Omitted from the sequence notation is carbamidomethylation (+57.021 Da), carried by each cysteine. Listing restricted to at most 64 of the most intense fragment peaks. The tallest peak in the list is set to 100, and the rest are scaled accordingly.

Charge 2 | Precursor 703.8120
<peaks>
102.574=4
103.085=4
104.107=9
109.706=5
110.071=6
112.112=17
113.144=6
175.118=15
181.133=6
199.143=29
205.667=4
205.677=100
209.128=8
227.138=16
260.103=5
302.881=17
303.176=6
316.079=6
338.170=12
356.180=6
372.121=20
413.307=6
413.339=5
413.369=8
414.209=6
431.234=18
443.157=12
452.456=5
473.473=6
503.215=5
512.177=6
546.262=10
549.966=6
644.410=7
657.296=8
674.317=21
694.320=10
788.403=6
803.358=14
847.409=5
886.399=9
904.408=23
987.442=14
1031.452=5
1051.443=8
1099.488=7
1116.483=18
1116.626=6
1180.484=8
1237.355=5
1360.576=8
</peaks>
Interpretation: [+26.0157]-LSEM[+15.9949]TEQDQQR
P(correct): 85%
Other possibilities: -
Precursor error: -3.5 ppm | Bond coverage: 9 of 10 | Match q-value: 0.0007 | Source protein: Creatine kinase S-type, mitochondrial (Ckmt2, Q6P8J7) | Location: 210-220 | Measured neutral mass: 1405.609 Da | Residues the ladder does not order: L1-S2
Labelled peaks:
112.112	a(1)
175.118	y(1)
199.143	a(2)
209.128	b(2)-H2O
227.138	b(2)
303.176	y(2)
338.170	b(3)-H2O
356.180	b(3)
414.209	y(3)-NH3
431.234	y(3)
503.215	b(4)
546.262	y(4)
657.296	y(5)-NH3
674.317	y(5)
803.358	y(6)
886.399	y(7)-H2O
904.408	y(7)
987.442	y(8)-CH4SO
1051.443	y(8)
1116.483	y(9)-CH4SO
1180.484	y(9)

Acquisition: The sample analysed here came from Mus musculus. Experimental condition: treatment: anti-MCCA antibody pull-down. The digest was prepared with trypsin. Recorded with HCD fragmentation (instrument: Q Exactive).